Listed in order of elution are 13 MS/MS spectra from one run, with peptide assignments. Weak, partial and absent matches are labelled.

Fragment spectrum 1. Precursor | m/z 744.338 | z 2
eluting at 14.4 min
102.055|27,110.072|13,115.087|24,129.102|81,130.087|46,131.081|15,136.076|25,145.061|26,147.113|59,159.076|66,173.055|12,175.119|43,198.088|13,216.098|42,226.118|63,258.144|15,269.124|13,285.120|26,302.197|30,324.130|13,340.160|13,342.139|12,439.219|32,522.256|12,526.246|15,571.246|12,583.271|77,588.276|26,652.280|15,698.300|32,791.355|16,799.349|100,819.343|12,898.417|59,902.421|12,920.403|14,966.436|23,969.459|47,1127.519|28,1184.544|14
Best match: TGGSGGTAVTDGSYEK via the M+1 peak
Confidence: 0.99
Modifications: none; Monoisotopic mass: 1485.6583 Da; Cleavages seen: 12 of 15; From protein: ENTH domain-containing protein (PHATRDRAFT_bd1316, B7S413); Protein positions: 362-377; Residues the ladder does not order: T1-G2, G6-T7, Y14-E15
Marked peaks: [(102.055, "Imm-E"), (129.102, "y1-H2O"), (130.087, "y1-NH3"), (131.081, "a2"), (136.076, "Imm-Y"), (145.061, "int. GS"), (147.113, "y1"), (159.076, "b2"), (173.055, "int. DG"), (198.088, "b3-H2O"), (216.098, "b3"), (258.144, "y2-H2O"), (285.120, "b4-H2O"), (342.139, "b5-H2O"), (439.219, "y3"), (526.246, "y4"), (571.246, "b8-H2O"), (583.271, "y5"), (698.300, "y6"), (799.349, "y7"), (898.417, "y8"), (969.459, "y9"), (1127.519, "y11"), (1184.544, "y12")]

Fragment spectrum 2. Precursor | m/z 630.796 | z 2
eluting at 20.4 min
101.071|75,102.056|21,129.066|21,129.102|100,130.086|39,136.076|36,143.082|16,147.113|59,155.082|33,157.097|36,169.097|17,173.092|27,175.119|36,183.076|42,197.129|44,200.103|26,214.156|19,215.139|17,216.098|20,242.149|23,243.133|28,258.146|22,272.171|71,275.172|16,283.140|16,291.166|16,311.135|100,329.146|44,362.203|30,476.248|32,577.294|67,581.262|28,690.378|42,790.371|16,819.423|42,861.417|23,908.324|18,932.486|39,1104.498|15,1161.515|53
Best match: unknown

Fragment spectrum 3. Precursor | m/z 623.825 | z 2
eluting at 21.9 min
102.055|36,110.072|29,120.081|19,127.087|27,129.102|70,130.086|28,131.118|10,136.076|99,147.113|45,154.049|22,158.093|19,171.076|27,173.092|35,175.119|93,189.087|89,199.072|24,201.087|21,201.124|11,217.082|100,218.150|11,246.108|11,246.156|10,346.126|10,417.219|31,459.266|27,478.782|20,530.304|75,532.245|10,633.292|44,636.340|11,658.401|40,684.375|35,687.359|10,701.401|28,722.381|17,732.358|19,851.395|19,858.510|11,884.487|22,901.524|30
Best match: SEESLK(+43.01)ANVAR
Confidence: 0.85
Modifications: carbamylation on K6; Monoisotopic mass: 1245.6313 Da; Cleavages seen: 7 of 10; From protein: 60S ribosomal protein L13 (PTTT1_LOCUS20560, A0A8J9X4C2); Protein positions: 85-95; Residues the ladder does not order: S1-E2, S4-L5, N8-V9
Marked peaks: [(102.055, "Imm-E"), (158.093, "y1-NH3"), (175.119, "y1"), (189.087, "a2"), (199.072, "b2-H2O"), (201.124, "int. SL"), (217.082, "b2"), (246.156, "y2"), (346.126, "b3"), (459.266, "y4"), (530.304, "y5"), (684.375, "y6-NH3"), (701.401, "y6"), (884.487, "y8-NH3"), (901.524, "y8")]

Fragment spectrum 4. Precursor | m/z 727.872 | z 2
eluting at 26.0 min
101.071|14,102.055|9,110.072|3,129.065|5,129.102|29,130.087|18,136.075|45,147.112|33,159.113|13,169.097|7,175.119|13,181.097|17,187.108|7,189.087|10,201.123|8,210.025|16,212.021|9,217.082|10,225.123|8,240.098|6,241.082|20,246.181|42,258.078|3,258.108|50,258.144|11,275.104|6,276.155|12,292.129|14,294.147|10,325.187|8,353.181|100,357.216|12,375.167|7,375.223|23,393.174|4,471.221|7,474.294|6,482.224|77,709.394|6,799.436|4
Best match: YQTVVDQQVVM(+15.99)K via the M+1 peak
Confidence: 0.55
Marked peaks: [(101.071, "Imm-Q"), (129.102, "y1-H2O"), (130.087, "y1-NH3"), (136.075, "Imm-Y"), (147.112, "y1"), (275.104, "b2-NH3"), (292.129, "b2"), (294.147, "y2"), (375.167, "b3-H2O"), (393.174, "b3"), (799.436, "y7-CH4SO")]

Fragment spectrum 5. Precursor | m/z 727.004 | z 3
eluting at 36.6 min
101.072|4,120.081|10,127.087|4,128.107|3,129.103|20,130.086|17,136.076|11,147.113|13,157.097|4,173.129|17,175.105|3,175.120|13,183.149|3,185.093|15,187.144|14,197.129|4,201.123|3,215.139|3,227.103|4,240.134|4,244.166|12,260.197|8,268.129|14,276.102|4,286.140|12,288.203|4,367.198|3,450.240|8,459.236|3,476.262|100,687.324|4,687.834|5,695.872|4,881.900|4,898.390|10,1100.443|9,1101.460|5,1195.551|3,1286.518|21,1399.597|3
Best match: TTTLGESDGDEEVRPDPGFR via the M+1 peak
Confidence: 0.60
Marked peaks: [(120.081, "Imm-F"), (175.105, "a2"), (175.120, "y1"), (185.093, "b2-H2O"), (286.140, "b3-H2O"), (459.236, "y4-NH3"), (476.262, "y4"), (687.324, "y12++")]

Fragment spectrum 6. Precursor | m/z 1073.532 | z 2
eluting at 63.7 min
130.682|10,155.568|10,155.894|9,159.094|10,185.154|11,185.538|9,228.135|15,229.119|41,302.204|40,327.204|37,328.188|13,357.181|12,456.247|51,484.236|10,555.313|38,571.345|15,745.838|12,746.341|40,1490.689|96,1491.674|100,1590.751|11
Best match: VEVQVVPPSEVGTFNEEER via the M+2 peak
Confidence: 0.80
Lower-ranked matches: VEVQVVPPSEVGTFN(+0.98)EEER via the M+1 peak, probability 0.10
The extra dalton could be deamidation or an isotope peak.
From protein: p-aminobenzoic acid synthase (PTTT1_LOCUS668, A0A8J9WYB4); Protein positions: 213-231
Marked peaks, assuming the first: [(228.135, "int. VQ"), (229.119, "b2"), (327.204, "int. VQV"), (328.188, "b3"), (456.247, "b4"), (555.313, "b5"), (745.838, "y13++"), (746.341, "y13++ isotope"), (1490.689, "y13")]

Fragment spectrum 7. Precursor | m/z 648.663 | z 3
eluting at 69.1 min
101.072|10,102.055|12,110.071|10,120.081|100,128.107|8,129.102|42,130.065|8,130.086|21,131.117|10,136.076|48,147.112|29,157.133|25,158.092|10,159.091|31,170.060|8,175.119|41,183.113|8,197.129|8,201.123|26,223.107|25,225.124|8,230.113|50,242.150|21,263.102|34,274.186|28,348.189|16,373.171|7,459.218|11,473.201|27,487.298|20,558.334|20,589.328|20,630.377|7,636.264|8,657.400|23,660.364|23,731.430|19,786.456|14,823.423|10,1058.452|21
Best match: KLGEGDDLDDVEVALQAR via the M+1 peak
Confidence: 0.90
Modifications: none; Monoisotopic mass: 1941.9643 Da; Cleavages seen: 6 of 17; From protein: Nucleoprotein TPR/MLP1 domain-containing protein (PHATRDRAFT_35556, B7FZR5); Protein positions: 862-879; Residues the ladder does not order: K1-D10, L15-A17
Marked peaks: [(101.072, "Imm-Q"), (102.055, "Imm-E"), (158.092, "y1-NH3"), (175.119, "y1"), (487.298, "y4"), (558.334, "y5"), (657.400, "y6"), (786.456, "y7"), (1058.452, "b10")]

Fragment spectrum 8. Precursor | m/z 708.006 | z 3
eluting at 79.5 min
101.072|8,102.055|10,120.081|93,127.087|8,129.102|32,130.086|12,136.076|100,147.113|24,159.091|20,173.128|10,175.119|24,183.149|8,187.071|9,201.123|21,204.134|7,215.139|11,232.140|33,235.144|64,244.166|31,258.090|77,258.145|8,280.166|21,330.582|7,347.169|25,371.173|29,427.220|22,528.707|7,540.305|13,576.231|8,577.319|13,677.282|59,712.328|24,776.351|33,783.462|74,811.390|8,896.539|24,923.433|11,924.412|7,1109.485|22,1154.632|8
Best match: LSPPEM(+15.99)AGLVGEFVTNDDGR via the M+2 peak
Confidence: 0.90
Modifications: oxidation on M6; Monoisotopic mass: 2118.9892 Da; Cleavages seen: 8 of 19; From protein: Parahox neighbor (PHATRDRAFT_49522, B7GAW6); Protein positions: 206-225; Residues the ladder does not order: L1-S2, P3-V10, G11-F13, N16-D17
Marked peaks: [(102.055, "Imm-E"), (120.081, "Imm-F"), (173.128, "a2"), (175.119, "y1"), (201.123, "b2"), (232.140, "y2"), (280.166, "b3-H2O"), (347.169, "y3"), (576.231, "y5"), (677.282, "y6"), (776.351, "y7"), (1109.485, "y10")]

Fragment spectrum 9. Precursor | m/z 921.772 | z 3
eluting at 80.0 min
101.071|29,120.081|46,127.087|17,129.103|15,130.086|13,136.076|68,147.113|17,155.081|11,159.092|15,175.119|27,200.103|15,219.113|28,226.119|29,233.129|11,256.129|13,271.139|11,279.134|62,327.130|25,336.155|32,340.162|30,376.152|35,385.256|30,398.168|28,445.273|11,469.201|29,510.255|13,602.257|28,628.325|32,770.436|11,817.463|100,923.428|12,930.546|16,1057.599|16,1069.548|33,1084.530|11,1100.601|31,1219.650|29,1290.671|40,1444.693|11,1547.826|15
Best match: YTPFGGQDPQNIPYDPDSPLDAQVK via the M+1 peak
Confidence: 0.55
Marked peaks: [(101.071, "Imm-Q"), (120.081, "Imm-F"), (129.103, "y1-H2O"), (130.086, "y1-NH3"), (136.076, "Imm-Y"), (147.113, "y1"), (340.162, "int. PQN"), (398.168, "int. GQDP"), (445.273, "y4"), (469.201, "int. QDPQ"), (510.255, "int. PDSPL"), (602.257, "int. PFGGQD"), (770.436, "y7"), (1069.548, "y10"), (1444.693, "y13")]

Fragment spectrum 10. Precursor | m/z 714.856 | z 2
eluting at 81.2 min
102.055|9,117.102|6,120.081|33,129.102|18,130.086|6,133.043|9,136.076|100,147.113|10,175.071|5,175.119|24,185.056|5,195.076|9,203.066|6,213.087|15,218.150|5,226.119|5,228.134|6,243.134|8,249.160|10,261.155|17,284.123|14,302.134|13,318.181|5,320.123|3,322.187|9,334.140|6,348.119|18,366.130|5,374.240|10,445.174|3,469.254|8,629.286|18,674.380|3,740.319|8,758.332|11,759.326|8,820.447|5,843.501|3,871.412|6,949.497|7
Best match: DSYLEEGFLLNK via the M+1 peak
Confidence: 0.99
Modifications: none; Monoisotopic mass: 1426.6980 Da; Cleavages seen: 7 of 11; From protein: CCT-beta (PTTT1_LOCUS20717, A0A8J9S5J9); Protein positions: 191-202; Residues the ladder does not order: D1-S2, E6-L9
Marked peaks: [(102.055, "Imm-E"), (120.081, "Imm-F"), (129.102, "y1-H2O"), (130.086, "y1-NH3"), (136.076, "Imm-Y"), (147.113, "y1"), (175.071, "a2"), (185.056, "b2-H2O"), (203.066, "b2"), (228.134, "int. LN"), (243.134, "int. LE"), (261.155, "y2"), (318.181, "int. GFL"), (334.140, "int. EGF"), (348.119, "b3-H2O"), (366.130, "b3"), (374.240, "y3"), (674.380, "y6-NH3"), (820.447, "y7"), (949.497, "y8")]

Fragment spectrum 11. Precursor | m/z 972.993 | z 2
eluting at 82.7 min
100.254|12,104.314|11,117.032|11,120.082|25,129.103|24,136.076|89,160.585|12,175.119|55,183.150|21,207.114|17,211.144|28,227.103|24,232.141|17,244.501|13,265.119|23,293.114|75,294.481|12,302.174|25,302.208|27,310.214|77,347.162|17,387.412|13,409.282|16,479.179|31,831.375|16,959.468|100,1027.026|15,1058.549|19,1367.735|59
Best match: YEADVPLVVPEIN(+0.98)GAETK
Confidence: 0.75
Marked peaks: [(129.103, "y1-H2O"), (136.076, "Imm-Y"), (183.150, "int. PL-CO"), (211.144, "int. PL"), (227.103, "int. PE"), (265.119, "a2"), (293.114, "b2"), (310.214, "int. VPL"), (409.282, "int. VPLV"), (479.179, "b4"), (959.468, "y9"), (1058.549, "y10"), (1367.735, "y13")]

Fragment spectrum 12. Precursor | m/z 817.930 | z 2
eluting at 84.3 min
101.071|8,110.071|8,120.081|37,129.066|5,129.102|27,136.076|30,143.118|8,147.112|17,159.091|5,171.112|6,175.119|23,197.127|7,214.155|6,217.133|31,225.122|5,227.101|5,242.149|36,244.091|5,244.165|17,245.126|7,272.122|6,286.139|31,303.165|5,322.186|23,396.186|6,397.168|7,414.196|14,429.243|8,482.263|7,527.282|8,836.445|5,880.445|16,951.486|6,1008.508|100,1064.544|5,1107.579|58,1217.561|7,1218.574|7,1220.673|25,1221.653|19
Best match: GDLQLVGATTLNEFR via the M+1 peak
Confidence: 0.98
Modifications: none; Monoisotopic mass: 1632.8471 Da; Cleavages seen: 8 of 14; From protein: Uncharacterized protein (PHATRDRAFT_26173, B7FUC8); Protein positions: 158-172; Residues the ladder does not order: G1-L3, T9-E13
Marked peaks: [(101.071, "Imm-Q"), (120.081, "Imm-F"), (129.066, "int. GA"), (175.119, "y1"), (214.155, "int. LQ-CO"), (242.149, "int. LQ"), (244.091, "int. NE"), (286.139, "b3"), (322.186, "y2"), (396.186, "b4-H2O"), (397.168, "b4-NH3"), (414.196, "b4"), (527.282, "b5"), (880.445, "y7"), (951.486, "y8"), (1008.508, "y9"), (1107.579, "y10"), (1220.673, "y11")]

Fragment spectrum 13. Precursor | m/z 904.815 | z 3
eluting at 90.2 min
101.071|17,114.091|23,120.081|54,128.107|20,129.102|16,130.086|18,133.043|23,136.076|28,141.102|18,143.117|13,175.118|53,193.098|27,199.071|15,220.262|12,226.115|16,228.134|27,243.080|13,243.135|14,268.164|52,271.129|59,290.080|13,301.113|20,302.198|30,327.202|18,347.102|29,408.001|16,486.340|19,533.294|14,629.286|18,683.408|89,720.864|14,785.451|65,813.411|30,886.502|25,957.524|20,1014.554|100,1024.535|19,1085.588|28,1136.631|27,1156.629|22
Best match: (+42.01)-LDVDTARPLLSM(+15.99)SVAAGATPSDLVVR
Confidence: 0.40
Marked peaks: [(128.107, "a1"), (175.118, "y1"), (243.135, "a2"), (271.129, "b2"), (486.340, "y4"), (720.864, "b13-NH3++"), (785.451, "y7"), (813.411, "b7"), (886.502, "y8"), (957.524, "y9"), (1014.554, "y10"), (1085.588, "y11"), (1136.631, "b10"), (1156.629, "y12")]

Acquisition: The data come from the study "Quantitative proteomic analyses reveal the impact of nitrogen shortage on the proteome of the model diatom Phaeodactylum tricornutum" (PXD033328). The analysed material came from Phaeodactylum tricornutum. The study provides a reference proteome of the model diatom Phaeodactylum tricornutum under nitrogen shortage. Cells were grown for 7 days in triplicate flasks in nitrogen-rich (10N10P) or nitrate-free (00N10P) artificial seawater medium, and proteomes were compared by label-free quantitative proteomics. Sample conditions: strain: Pt1 CCMP2561; material: cells; time: 7 days. Protease: trypsin. Instrument and fragmentation method: Q Exactive HF, HCD.